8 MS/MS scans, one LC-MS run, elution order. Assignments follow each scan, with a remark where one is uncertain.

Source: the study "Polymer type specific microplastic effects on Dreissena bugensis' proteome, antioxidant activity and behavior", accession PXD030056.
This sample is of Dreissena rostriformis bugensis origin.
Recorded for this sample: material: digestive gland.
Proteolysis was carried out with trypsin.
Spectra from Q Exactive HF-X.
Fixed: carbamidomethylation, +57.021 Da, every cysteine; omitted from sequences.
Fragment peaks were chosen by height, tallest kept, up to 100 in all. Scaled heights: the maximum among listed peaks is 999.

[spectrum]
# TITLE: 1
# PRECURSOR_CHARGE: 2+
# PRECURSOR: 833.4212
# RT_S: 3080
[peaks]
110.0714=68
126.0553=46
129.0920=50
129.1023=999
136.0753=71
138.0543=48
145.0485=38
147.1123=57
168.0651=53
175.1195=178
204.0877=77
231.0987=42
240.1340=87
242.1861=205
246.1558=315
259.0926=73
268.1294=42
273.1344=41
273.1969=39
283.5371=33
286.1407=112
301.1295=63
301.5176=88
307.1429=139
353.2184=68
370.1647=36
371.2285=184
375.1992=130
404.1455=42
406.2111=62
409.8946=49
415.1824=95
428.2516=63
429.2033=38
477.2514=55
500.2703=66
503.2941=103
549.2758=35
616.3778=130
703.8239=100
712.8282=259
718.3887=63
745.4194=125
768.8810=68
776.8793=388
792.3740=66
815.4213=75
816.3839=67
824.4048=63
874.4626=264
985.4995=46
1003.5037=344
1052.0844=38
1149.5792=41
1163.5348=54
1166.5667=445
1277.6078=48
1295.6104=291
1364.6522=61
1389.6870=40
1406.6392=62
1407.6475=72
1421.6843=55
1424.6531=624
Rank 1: VK[Methyl]EEYEEELKEAR [more likely than not, 70%]; else something else [less likely, 30%]
Interpreted peaks: Y immonium at 136.0753, y1 at 175.1195, EE-CO internal at 231.0987, b2 at 242.1861, y2 at 246.1558, EE internal at 259.0926, b3-H2O at 353.2184, b3 at 371.2285, y3 at 375.1992, b4 at 500.2703, y4 at 503.2941, y5 at 616.3778, y11-H2O^2+ at 703.8239, y11^2+ at 712.8282, y6 at 745.4194, b6 at 792.3740, y7 at 874.4626, y8-H2O at 985.4995, y8 at 1003.5037, b9 at 1163.5348, y9 at 1166.5667, y10-H2O at 1277.6078, y10 at 1295.6104, y11-H2O at 1406.6392, y11-H2O iso1 at 1407.6475, y11 at 1424.6531

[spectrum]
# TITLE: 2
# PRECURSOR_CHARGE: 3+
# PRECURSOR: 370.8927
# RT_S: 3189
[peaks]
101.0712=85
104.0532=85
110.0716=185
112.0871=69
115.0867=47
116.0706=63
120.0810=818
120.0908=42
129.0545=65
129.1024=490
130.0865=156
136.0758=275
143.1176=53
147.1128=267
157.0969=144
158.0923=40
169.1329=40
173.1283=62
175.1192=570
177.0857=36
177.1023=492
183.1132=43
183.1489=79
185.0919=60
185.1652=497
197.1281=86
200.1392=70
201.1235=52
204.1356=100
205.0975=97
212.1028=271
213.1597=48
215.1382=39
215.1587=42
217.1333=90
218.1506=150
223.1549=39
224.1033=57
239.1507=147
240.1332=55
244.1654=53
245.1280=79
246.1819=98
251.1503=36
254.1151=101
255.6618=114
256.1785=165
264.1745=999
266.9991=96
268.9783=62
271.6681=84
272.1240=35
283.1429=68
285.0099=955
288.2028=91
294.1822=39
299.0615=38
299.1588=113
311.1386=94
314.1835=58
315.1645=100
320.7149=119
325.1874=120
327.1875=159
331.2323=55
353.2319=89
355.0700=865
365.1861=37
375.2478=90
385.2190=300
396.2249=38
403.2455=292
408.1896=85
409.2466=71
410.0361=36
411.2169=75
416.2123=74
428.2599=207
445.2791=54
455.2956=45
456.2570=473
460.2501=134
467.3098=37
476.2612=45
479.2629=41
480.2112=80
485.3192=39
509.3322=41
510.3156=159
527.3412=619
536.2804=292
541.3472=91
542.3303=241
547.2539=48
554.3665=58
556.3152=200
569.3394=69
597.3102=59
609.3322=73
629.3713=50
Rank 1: none found

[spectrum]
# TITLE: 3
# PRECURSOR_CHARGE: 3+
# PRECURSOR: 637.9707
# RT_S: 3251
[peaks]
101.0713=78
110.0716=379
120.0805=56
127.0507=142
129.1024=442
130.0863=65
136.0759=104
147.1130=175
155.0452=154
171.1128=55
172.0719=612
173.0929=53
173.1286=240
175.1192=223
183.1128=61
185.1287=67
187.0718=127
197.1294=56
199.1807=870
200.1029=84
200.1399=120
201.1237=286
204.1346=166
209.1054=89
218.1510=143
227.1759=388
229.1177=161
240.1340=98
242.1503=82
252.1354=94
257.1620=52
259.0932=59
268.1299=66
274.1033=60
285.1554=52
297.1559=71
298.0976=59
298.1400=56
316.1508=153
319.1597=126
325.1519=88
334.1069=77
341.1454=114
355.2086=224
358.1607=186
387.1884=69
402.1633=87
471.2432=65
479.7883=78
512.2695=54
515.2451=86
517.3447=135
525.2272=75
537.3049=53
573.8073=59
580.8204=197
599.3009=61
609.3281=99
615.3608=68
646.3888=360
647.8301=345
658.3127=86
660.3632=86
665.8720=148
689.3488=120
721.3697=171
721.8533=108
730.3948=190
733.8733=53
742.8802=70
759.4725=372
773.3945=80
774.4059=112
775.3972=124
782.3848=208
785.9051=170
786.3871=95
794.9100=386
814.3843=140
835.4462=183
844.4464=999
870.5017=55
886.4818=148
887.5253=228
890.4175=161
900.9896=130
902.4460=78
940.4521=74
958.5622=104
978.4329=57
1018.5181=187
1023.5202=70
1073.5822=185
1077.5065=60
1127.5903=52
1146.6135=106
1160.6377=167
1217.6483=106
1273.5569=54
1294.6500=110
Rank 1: no reliable match

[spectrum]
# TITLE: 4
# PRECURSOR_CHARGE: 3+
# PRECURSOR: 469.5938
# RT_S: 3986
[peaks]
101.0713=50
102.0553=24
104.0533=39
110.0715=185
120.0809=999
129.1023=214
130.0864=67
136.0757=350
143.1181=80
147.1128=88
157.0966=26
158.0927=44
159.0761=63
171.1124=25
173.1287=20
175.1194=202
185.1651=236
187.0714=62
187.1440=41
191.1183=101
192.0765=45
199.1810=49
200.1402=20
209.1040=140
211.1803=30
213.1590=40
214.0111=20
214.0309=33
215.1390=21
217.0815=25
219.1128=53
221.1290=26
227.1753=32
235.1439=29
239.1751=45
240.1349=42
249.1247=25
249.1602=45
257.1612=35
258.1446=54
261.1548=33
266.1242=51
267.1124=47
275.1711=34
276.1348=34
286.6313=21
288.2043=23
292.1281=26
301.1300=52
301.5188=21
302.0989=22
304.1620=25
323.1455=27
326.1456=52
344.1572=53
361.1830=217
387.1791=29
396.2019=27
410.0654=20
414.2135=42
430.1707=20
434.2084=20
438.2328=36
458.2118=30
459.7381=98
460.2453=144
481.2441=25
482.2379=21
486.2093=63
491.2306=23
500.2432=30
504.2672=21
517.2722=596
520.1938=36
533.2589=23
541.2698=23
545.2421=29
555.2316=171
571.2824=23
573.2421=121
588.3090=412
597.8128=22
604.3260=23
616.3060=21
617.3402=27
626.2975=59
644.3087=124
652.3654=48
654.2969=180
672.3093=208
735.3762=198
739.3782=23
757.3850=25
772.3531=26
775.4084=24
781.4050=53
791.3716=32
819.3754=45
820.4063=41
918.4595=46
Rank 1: VILYHETLYQK [almost certain, 98%]
Modified residues: none
Explained intensity: 25%
Cleavages seen: 8 of 10
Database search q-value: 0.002
Cleavage: one end was not made by the enzyme
Interpreted peaks: Q immonium at 101.0713, E immonium at 102.0553, H immonium at 110.0715, y1-H2O at 129.1023, y1-NH3 at 130.0864, Y immonium at 136.0757, y1 at 147.1128, a2 at 185.1651, b2 at 213.1590, y2-H2O at 257.1612, y2-NH3 at 258.1446, y2 at 275.1711, y8^3+ at 361.1830, y3 at 438.2328, y7^2+ at 459.7381, y8^2+ at 541.2698, y9^2+ at 597.8128, y5 at 652.3654, y6 at 781.4050, y7 at 918.4595

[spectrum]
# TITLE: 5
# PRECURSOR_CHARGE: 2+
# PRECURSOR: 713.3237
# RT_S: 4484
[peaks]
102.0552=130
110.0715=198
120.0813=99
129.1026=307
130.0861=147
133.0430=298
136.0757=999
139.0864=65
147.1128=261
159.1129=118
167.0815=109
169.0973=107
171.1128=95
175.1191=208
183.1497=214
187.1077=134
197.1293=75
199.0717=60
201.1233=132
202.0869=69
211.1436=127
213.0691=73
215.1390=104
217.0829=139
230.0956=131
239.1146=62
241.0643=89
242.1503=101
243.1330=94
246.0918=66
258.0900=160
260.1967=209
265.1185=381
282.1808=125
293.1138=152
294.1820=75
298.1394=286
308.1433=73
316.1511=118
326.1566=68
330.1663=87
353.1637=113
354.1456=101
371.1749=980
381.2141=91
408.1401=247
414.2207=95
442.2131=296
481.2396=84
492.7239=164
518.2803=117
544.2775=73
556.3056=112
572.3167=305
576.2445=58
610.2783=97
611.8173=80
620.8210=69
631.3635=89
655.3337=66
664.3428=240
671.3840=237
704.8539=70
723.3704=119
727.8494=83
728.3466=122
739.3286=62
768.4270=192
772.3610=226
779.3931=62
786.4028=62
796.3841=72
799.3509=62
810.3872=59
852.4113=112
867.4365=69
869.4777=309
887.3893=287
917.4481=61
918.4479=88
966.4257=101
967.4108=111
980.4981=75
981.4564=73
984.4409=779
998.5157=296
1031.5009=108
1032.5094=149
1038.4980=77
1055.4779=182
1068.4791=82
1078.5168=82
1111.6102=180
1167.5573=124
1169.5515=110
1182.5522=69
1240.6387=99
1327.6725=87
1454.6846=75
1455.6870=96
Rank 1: CPIAPN[Deamidated]NNYSFK [highly likely, 85%]; else CPIAPNNN[Deamidated]YSFK [less likely, 10%]; else CPIAPNN[Deamidated]NYSFK [less likely, 5%]
The doubt is over which residue is modified.
Modified residues: deamidation on N6
Explained intensity: 39%
Cleavages seen: 9 of 11
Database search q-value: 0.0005
Interpreted peaks under the best match: F immonium at 120.0813, y1-H2O at 129.1026, y1-NH3 at 130.0861, a1 at 133.0430, Y immonium at 136.0757, y1 at 147.1128, a2 at 230.0956, b2 at 258.0900, PIA internal at 282.1808, y2 at 294.1820, b3-H2O at 353.1637, b3 at 371.1749, y3 at 381.2141, b4 at 442.2131, y8^2+ at 492.7239, y4 at 544.2775, y6 at 772.3610, y7 at 887.3893, y8-H2O at 966.4257, y8-NH3 at 967.4108, y8 at 984.4409, y9 at 1055.4779

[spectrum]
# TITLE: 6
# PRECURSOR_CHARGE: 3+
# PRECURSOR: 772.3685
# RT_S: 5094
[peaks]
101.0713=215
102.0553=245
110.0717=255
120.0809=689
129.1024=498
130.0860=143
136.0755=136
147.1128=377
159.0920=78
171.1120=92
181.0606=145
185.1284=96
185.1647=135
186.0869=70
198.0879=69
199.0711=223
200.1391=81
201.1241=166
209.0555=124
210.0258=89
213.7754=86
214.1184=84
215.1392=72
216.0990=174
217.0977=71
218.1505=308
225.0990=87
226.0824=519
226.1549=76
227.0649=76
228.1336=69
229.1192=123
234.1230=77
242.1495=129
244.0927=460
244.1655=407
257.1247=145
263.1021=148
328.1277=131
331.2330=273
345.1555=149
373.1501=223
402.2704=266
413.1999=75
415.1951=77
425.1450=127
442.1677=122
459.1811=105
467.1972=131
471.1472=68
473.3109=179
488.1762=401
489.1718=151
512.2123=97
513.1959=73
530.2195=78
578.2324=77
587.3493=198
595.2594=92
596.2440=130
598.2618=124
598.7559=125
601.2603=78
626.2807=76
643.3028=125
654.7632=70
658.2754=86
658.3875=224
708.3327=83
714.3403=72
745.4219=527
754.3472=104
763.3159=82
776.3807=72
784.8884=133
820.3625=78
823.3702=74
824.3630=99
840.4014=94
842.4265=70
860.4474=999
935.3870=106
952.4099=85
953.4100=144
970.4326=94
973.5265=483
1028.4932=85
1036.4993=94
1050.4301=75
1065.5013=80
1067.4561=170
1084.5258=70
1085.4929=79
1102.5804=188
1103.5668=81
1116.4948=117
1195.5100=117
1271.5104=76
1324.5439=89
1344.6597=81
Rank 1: ENFDLQH[Oxidation]ANQELDSANAALAK [more likely than not, 75%]; else something else [less likely, 25%]
Interpreted peaks: Q immonium at 101.0713, a1 at 102.0553, H immonium at 110.0717, F immonium at 120.0809, y1-H2O at 129.1024, y1-NH3 at 130.0860, y1 at 147.1128, AL internal at 185.1284, AN internal at 186.0869, y2-H2O at 200.1391, y2-NH3 at 201.1241, a2 at 216.0990, y2 at 218.1505, H[Oxidation]A internal at 225.0990, b2-H2O at 226.0824, b2-NH3 at 227.0649, DL internal at 229.1192, LQ internal at 242.1495, b2 at 244.0927, ANA internal at 257.1247, FD internal at 263.1021, y3 at 331.2330, b3-H2O at 373.1501, y4 at 402.2704, QH[Oxidation]AN internal at 467.1972, y5 at 473.3109, b4-H2O at 488.1762, y6 at 587.3493, b10-H2O^2+ at 598.2618, b10-NH3^2+ at 598.7559, b5-H2O at 601.2603, y7 at 658.3875, y8 at 745.4219, y15-NH3^2+ at 776.3807, y15^2+ at 784.8884, b14-H2O^2+ at 820.3625, y16-NH3^2+ at 840.4014, y9-H2O at 842.4265, y9 at 860.4474, b8-H2O at 953.4100, y10 at 973.5265, y19^2+ at 1036.4993, b9-H2O at 1067.4561, y20-H2O^2+ at 1084.5258, y11 at 1102.5804, b10-H2O at 1195.5100, b11-H2O at 1324.5439, y13 at 1344.6597

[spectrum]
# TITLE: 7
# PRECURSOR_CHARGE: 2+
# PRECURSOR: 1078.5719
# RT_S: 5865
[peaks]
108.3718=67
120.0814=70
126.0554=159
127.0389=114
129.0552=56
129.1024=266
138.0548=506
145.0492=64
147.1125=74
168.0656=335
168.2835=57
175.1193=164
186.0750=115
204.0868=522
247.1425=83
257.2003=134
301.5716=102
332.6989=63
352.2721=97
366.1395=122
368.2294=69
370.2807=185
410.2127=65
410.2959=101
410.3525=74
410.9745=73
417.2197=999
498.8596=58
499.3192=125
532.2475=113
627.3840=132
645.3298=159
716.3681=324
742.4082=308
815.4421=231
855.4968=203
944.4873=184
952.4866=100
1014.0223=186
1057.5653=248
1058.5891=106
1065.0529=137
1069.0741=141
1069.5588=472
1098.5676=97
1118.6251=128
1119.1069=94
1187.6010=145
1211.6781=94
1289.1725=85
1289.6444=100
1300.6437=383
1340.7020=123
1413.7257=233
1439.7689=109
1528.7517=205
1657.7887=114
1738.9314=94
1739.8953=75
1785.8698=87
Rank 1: KKLEQDINELEVALDGANR via the M+1 peak [almost certain, 99%]
Modified residues: none
Explained intensity: 58%
Cleavages seen: 15 of 18
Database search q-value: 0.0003
Interpreted peaks: y1 at 175.1193, b2 at 257.2003, b3-H2O at 352.2721, b3 at 370.2807, y4 at 417.2197, b4 at 499.3192, y5 at 532.2475, b5 at 627.3840, y6 at 645.3298, y7 at 716.3681, b6 at 742.4082, y8 at 815.4421, b7 at 855.4968, y9 at 944.4873, y18^2+ at 1014.0223, y10 at 1057.5653, precursor-H2O^2+ at 1069.0741, precursor-NH3^2+ at 1069.5588, b9 at 1098.5676, b10 at 1211.6781, y12 at 1300.6437, b11 at 1340.7020, y13 at 1413.7257, b12 at 1439.7689, y14 at 1528.7517, b15 at 1738.9314, y16 at 1785.8698

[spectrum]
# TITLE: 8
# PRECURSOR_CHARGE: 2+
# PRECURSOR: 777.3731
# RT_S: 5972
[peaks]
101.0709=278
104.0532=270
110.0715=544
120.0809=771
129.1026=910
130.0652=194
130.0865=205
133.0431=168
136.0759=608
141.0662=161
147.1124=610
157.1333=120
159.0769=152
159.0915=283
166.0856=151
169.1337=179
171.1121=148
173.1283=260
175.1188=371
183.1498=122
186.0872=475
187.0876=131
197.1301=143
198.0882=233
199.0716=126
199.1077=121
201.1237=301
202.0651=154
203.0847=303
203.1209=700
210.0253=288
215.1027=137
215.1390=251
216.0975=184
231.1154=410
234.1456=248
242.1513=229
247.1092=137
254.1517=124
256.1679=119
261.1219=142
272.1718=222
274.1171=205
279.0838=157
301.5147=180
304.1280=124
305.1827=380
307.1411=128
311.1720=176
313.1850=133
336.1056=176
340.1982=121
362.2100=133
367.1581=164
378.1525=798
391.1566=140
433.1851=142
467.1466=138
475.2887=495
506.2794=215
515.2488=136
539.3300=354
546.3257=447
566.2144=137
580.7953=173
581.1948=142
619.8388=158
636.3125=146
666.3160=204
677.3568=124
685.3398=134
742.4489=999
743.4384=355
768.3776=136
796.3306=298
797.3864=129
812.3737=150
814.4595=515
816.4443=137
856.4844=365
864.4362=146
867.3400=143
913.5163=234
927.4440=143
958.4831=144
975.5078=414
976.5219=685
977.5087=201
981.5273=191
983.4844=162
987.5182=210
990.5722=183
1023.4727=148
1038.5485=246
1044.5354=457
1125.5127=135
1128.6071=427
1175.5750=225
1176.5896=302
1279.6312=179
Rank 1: MVM[Oxidation]MGMNPVAGLASK via the M+1 peak [more likely than not, 75%]; else M[Oxidation]VMMGMNPVAGLASK via the M+1 peak [less likely, 20%]
The doubt is over which residue is modified.
Interpreted peaks under the best match: M immonium at 104.0532, y1-H2O at 129.1026, y1-NH3 at 130.0865, y1 at 147.1124, a2 at 203.1209, b2 at 231.1154, y2 at 234.1456, AGL internal at 242.1513, y3 at 305.1827, NPV internal at 311.1720, AGLA internal at 313.1850, M[Oxidation]MG internal at 336.1056, b3 at 378.1525, M[Oxidation]MGM internal at 467.1466, y5 at 475.2887, y6 at 546.3257, b5 at 566.2144, y8 at 742.4489, y9 at 856.4844, y10 at 987.5182, y11 at 1044.5354, y12 at 1175.5750